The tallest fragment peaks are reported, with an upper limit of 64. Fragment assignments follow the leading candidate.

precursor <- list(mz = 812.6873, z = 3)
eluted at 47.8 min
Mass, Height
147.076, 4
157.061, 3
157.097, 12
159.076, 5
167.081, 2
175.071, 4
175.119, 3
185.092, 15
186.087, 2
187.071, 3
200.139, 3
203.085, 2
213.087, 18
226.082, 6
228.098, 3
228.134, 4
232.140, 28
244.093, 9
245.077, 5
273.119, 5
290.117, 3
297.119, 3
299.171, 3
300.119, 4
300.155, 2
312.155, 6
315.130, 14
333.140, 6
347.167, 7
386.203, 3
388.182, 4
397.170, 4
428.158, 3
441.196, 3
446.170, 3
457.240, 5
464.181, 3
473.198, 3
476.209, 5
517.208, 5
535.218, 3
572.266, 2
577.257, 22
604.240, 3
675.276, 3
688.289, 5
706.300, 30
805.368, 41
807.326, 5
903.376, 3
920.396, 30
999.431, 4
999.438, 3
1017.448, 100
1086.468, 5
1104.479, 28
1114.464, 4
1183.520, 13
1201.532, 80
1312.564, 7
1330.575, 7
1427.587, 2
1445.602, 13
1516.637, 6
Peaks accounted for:
- a2, 147.076
- b2-H2O, 157.061
- internal-PS-CO, 157.097
- internal-SA, 159.076
- internal-PS-H2O, 167.081
- b2, 175.071
- y1, 175.119
- internal-PS, 185.092
- internal-AN, 186.087
- internal-AD, 187.071
- internal-NL-CO, 200.139
- internal-AM, 203.085
- internal-PD, 213.087
- internal-NL, 228.134
- y2, 232.140
- b3-H2O, 244.093
- internal-DE, 245.077
- internal-SAN, 273.119
- internal-SAM, 290.117
- internal-ANL, 299.171
- internal-SPD, 300.119
- internal-LAD, 300.155
- internal-PDV, 312.155
- b4-H2O, 315.130
- b4, 333.140
- y3, 347.167
- internal-SANL, 386.203
- internal-PSPD, 397.170
- internal-PDVE, 441.196
- b5-H2O, 446.170
- b5, 464.181
- y4, 476.209
- b6-H2O, 517.208
- b6, 535.218
- y5, 577.257
- b7-H2O, 604.240
- b8-H2O, 675.276
- y6-H2O, 688.289
- y6, 706.300
- y7, 805.368
- b9, 807.326
- y9-H2O, 999.438
- y9, 1017.448
- y10-H2O, 1086.468
- y10, 1104.479
- y11-H2O, 1183.520
- y11, 1201.532
- y12-H2O, 1312.564
- y12, 1330.575
- y13-H2O, 1427.587
- y13, 1445.602
Peptide call: SSSAMASANLADEPSPDVETEDGR (confident, 99%)
PTMs: none
Error: +0.3 ppm
Matched intensity: 88%
Protein: Caskin-1 (Caskin1, Q8VHK2)
Residues: 954-977

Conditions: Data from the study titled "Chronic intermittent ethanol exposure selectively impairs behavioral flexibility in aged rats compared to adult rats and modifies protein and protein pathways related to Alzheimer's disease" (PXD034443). The sample analysed here came from Rattus norvegicus. Sample details: material: hippocampus; time: young adult (8 weeks old at start); tmt mix: ethanol gavage and water gavage rats; fraction: 18. Protease for the digest: trypsin. The instrument used was Q Exactive HF.